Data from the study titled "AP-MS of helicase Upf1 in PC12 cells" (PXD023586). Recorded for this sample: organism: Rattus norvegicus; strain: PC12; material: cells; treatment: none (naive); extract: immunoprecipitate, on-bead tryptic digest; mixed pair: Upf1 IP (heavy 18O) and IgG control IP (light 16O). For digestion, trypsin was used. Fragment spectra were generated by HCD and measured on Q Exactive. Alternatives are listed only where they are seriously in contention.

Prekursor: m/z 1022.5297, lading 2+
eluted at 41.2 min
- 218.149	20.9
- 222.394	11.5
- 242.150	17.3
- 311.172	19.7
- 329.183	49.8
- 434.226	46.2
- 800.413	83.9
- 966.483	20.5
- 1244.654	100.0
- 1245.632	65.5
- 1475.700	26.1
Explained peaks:
ion	m/z
y2+ +AK	218.149
y4+ +SE	434.226
y12+	1244.654
b2+ +IQ	242.150
b3+ +S	329.183
b7+	800.413
b3-H2O+	311.172
b9-H2O+	966.483
Leading candidate: IQSLKDDPSQSANLLSEAK, strong, 90%
Modifications: none
Formula: C86H146N24O33
Theoretical neutral mass: 2043.0484 Da
Backbone bonds with an ion: 5 of 18
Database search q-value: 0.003
Specificity: one end was not made by the enzyme